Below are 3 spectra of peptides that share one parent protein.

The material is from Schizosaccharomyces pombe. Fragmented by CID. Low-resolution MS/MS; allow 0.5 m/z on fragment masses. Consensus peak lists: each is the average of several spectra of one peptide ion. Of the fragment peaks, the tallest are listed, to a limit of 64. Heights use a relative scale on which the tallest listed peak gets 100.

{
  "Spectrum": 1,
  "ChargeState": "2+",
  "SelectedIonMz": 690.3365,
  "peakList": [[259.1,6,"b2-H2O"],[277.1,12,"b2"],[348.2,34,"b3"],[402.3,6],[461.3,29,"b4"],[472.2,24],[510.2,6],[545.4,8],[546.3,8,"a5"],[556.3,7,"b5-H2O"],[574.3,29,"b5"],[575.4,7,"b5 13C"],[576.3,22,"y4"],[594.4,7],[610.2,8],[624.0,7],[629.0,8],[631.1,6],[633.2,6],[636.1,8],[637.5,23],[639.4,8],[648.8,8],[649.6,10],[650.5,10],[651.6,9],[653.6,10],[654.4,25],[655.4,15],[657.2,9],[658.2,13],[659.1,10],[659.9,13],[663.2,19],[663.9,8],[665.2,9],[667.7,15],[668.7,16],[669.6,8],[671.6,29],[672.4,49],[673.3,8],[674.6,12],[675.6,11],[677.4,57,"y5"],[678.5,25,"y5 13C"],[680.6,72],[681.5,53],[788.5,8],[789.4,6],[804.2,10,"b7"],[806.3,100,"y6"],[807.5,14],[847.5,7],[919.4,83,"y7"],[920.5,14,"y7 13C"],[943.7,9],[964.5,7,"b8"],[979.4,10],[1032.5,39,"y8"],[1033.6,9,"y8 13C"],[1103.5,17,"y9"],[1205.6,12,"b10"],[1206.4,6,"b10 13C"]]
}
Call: M[Oxidation]EALIETC[Carbamidomethyl]LQR, high, 99%

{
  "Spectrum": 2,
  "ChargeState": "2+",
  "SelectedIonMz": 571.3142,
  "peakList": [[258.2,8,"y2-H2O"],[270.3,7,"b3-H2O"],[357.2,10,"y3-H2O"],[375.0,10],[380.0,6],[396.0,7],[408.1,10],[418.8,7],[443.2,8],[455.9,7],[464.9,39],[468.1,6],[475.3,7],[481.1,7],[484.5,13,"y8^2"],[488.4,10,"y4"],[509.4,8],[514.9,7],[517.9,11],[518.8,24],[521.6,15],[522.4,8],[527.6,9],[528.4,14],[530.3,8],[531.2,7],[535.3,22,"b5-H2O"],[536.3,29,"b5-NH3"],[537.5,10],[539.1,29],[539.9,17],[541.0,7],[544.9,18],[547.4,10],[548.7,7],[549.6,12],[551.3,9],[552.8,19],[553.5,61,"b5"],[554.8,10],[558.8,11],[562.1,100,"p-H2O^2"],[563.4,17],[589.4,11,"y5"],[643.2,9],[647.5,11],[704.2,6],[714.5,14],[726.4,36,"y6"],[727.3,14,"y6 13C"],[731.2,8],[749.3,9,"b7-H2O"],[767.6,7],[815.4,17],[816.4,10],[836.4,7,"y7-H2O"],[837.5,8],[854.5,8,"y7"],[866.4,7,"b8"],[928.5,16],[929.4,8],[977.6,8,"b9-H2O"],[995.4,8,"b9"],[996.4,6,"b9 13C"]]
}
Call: SSLQHTIVEK, high, 99%

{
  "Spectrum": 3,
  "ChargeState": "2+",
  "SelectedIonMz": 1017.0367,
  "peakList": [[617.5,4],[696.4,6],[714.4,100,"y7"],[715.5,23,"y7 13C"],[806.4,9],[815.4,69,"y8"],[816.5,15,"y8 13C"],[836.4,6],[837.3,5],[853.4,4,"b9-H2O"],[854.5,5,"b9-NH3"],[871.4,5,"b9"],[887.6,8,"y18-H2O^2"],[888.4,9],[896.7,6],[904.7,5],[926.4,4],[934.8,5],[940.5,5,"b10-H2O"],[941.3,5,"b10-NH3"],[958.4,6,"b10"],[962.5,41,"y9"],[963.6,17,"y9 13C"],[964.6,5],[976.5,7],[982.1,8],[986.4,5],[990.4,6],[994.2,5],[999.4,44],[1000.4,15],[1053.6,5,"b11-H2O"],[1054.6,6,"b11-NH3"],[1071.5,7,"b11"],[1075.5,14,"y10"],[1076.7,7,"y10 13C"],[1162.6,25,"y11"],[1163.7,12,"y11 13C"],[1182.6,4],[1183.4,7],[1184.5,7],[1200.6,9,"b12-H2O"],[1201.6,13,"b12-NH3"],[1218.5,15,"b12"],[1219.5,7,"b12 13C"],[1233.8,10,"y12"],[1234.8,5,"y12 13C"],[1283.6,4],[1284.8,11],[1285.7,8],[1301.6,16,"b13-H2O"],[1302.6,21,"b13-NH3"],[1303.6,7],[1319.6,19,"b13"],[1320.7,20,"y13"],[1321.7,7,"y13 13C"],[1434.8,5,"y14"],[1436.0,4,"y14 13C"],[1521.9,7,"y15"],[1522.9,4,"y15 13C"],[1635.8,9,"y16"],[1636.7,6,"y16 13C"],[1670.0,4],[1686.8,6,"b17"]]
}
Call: LQGVNSNSASLFTPGNVTVK, high, 99%

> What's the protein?
Pseudouridine-metabolizing bifunctional protein C1861.05 (SPBC1861.05, Q9USY1).

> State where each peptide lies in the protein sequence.
MEALIETCLQR (280-290), SSLQHTIVEK (469-478), LQGVNSNSASLFTPGNVTVK (663-682).

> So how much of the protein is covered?
Coverage: 41 of 747 residues, 5%.